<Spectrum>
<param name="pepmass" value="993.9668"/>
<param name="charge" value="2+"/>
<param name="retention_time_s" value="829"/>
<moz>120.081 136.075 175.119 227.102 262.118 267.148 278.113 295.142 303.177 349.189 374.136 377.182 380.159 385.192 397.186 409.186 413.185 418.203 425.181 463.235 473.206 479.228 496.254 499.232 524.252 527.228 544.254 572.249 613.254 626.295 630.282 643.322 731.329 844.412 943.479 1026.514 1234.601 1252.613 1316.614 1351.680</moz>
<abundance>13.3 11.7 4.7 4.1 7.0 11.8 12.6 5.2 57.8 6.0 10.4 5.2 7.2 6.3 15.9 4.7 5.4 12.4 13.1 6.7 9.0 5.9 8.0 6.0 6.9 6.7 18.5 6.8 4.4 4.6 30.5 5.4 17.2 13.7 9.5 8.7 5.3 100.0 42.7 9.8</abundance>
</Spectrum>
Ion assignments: {"1252.613": "y(11)-CH4SO", "303.177": "y(2)", "1316.614": "y(11)", "630.282": "y(5)", "544.254": "a(5)", "731.329": "y(6)", "844.412": "y(7)", "120.081": "immonium F", "425.181": "FGGY internal", "278.113": "GGY internal", "418.203": "y(3)", "267.148": "a(2)", "136.075": "immonium Y", "374.136": "PEM(+15.99) internal", "1351.680": "y(12)-CH4SO", "943.479": "y(8)", "473.206": "VPEM(+15.99) internal", "1026.514": "y(9)-CH4SO", "262.118": "FGG internal", "572.249": "b(5)", "463.235": "y(8)-H2O^2", "295.142": "b(2)", "377.182": "GGYV internal", "175.119": "y(1)", "409.186": "b(4)", "613.254": "y(5)-NH3", "227.102": "PE internal"}
Proposed sequence: FFGGYVPEM(+15.99)VLTPDDQR (near certain)
PTMs: oxidation on M9
Calculated monoisotopic mass: 1985.9193 Da
Matched intensity: 83%
Cleavages seen: 11 of 16
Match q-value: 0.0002
Observed mass: 1985.919 Da
Residues the ladder does not order: P7-M9, P13-D14

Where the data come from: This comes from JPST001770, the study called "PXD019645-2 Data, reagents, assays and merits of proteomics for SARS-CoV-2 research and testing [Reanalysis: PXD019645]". The peptides result from digestion with trypsin. The instrument used was Orbitrap Fusion Lumos.